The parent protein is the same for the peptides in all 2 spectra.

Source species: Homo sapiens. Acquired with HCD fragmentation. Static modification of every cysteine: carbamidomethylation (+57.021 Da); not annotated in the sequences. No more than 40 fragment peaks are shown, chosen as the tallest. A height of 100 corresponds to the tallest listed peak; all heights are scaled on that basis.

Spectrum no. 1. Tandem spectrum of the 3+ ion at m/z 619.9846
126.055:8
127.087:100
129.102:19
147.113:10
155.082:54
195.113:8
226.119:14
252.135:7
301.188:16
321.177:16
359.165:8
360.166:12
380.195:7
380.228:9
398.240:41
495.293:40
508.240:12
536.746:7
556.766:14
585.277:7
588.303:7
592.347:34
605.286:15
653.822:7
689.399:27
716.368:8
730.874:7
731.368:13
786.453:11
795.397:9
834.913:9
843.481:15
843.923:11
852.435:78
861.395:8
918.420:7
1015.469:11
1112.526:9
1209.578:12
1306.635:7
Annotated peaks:
* 147.11 = y1
* 301.19 = y3
* 398.24 = y4
* 495.29 = y5
* 592.35 = y6
* 689.40 = y7
* 786.45 = y8
* 843.48 = y9
* 852.44 = y17(2+)
* 155.08 = b2
* 252.14 = b3
* 380.20 = b4
* 1015.47 = b10
* 508.24 = b10(2+)
* 536.75 = b11(2+)
* 585.28 = b12(2+)
* 129.10 = y1-H2O
* 380.23 = y4-H2O
* 731.37 = y15-NH3(2+)
* 795.40 = y16-NH3(2+)
* 843.92 = y17-NH3(2+)
* 127.09 = a2
* 195.11 = internal-PP
* 226.12 = internal-PQ
Leading candidate: GPPQQGGHQQGPPPPPPGK
Probability correct: 0.99

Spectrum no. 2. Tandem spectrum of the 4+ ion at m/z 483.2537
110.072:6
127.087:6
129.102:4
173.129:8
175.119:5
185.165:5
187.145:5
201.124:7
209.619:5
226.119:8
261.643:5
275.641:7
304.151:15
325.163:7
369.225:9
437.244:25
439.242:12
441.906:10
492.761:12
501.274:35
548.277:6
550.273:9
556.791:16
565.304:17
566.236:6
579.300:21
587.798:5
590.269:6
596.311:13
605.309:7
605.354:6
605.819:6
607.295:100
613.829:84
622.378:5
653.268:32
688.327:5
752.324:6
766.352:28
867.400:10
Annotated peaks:
* 175.12 = y1
* 369.23 = y3
* 622.38 = y5
* 437.24 = y8(2+)
* 501.27 = y9(2+)
* 565.30 = y10(2+)
* 613.83 = y11(2+)
* 441.91 = y12(3+)
* 325.16 = b3
* 550.27 = b5
* 275.64 = b5(2+)
* 607.30 = b6
* 304.15 = b6(2+)
* 605.35 = y5-NH3
* 492.76 = y9-NH3(2+)
* 556.79 = y10-NH3(2+)
* 590.27 = b6-NH3
* 579.30 = a6
* 226.12 = internal-PQ
* 439.24 = internal-GRPQ
* 605.31 = internal-PQGPPQ
* 110.07 = Imm-H
Leading candidate: [Gln->pyro-Glu]-QGRPQGPPQQGGHPRPPR
Probability correct: 0.99

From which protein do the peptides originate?
Salivary acidic proline-rich phosphoprotein 1/2 (PRH1, P02810).

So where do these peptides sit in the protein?
QGRPQGPPQQGGHPRPPR (105-122), GPPQQGGHQQGPPPPPPGK (127-145).

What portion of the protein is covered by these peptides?
22%, that is 37 of 166 residues.